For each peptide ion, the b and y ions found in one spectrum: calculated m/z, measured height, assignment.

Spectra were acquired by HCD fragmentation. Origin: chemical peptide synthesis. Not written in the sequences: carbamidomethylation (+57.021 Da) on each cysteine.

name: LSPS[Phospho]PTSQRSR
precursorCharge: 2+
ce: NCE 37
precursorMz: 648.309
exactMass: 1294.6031
- add_peak(175.119, 15) [y1]
- add_peak(201.123, 8) [b2]
- add_peak(262.151, 11) [y2]
- add_peak(317.175, 4) [y5(2+)]
- add_peak(416.225, 100) [y7(2+)]
- add_peak(418.252, 2) [y3]
- add_peak(546.311, 3) [y4]
- add_peak(591.767, 2) [y10(2+)]
- add_peak(633.343, 6) [y5]
- add_peak(734.390, 3) [y6]
- add_peak(831.443, 19) [y7]

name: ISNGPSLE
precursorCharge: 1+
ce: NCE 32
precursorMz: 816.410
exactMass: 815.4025
- add_peak(201.123, 13) [b2]
- add_peak(261.145, 24) [y2]
- add_peak(348.177, 5) [y3]
- add_peak(372.188, 13) [b4]
- add_peak(445.229, 100) [y4]
- add_peak(469.241, 6) [b5]
- add_peak(502.251, 49) [y5]
- add_peak(556.273, 14) [b6]
- add_peak(616.294, 23) [y6]
- add_peak(669.357, 7) [b7]
- add_peak(703.326, 38) [y7]

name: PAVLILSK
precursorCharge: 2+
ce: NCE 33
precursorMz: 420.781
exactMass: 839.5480
- add_peak(147.113, 56) [y1]
- add_peak(169.097, 100) [b2]
- add_peak(234.145, 78) [y2]
- add_peak(268.166, 71) [b3]
- add_peak(347.229, 65) [y3]
- add_peak(381.250, 52) [b4]
- add_peak(460.313, 40) [y4]
- add_peak(494.334, 23) [b5]
- add_peak(573.397, 43) [y5]
- add_peak(672.465, 55) [y6]
- add_peak(743.503, 69) [y7]